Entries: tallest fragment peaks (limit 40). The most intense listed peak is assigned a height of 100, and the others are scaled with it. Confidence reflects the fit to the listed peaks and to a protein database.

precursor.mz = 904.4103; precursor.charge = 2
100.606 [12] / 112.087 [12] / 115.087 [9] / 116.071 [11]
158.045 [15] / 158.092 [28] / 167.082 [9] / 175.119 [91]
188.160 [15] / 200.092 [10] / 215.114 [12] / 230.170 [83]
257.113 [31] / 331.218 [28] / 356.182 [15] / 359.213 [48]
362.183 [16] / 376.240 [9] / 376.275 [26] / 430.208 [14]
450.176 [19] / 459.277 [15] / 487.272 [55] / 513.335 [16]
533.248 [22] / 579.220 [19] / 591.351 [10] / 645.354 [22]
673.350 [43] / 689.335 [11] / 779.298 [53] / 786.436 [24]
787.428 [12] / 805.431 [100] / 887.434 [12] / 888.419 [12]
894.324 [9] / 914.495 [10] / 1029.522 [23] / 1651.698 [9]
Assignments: 175.119 is y1, 450.176 is y3, 579.220 is y4, 779.298 is y6, 894.324 is y7, 359.213 is b1, 487.272 is b2, 673.350 is b3, 786.436 is b4, 914.495 is b5, 1029.522 is b6, 158.092 is y1-NH3, 331.218 is a1, 459.277 is a2, 645.354 is a3, 112.087 is imm. R-NH3, 230.170 is intact tag
Hits:
  [+229.1629]-EQWIQDAEEC[+57.0215]DR [0.99]
Monoisotopic mass: 1806.8046 Da | Mass error: +0.8 ppm | Share of listed intensity explained: 59% | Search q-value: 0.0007 | From protein: Pre-mRNA-processing factor 6 (Prpf6, Q91YR7) | Observed mass: 1806.806 Da

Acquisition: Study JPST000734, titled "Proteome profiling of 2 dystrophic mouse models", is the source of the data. Species sampled: Mus musculus. Sample details: strain: C57BL/6 background; material: tibialis anterior muscle; health: mixed: healthy and Duchenne muscular dystrophy models; multiplexed genotypes: wild type, mdx, mdx52 (3 mice each); fraction: IEF fraction 07. Cleaved with trypsin. The instrument was Q Exactive, and the fragmentation method was HCD.